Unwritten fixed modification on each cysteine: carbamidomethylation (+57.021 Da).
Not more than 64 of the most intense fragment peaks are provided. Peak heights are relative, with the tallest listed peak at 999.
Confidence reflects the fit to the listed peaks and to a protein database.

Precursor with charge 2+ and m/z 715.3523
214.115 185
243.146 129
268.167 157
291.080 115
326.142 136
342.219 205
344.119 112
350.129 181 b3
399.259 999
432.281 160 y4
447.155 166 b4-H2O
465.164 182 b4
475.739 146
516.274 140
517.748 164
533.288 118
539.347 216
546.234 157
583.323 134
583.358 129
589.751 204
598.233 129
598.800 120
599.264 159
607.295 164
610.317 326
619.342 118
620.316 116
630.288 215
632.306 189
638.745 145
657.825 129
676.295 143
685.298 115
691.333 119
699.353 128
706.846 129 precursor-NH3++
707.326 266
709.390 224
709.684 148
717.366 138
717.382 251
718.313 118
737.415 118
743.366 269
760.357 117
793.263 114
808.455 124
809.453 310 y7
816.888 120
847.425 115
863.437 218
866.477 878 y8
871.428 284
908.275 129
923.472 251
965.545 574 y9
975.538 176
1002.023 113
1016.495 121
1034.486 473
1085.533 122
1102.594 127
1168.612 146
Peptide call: FDSDVGMFVALTK, probability 90%
Mass error: -4.1 ppm
Explained intensity: 20%
Backbone bonds with an ion: 5 of 12
Protein: HLA class II histocompatibility antigen, DO beta chain (HLA-DOB, P13765)
Measured neutral mass: 1428.690 Da

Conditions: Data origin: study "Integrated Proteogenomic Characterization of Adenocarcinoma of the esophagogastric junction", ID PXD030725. The sample comes from Homo sapiens. Sample conditions: material: esophagogastric junction tissue. The peptides come from proteins digested with trypsin. The instrument used was autoflex.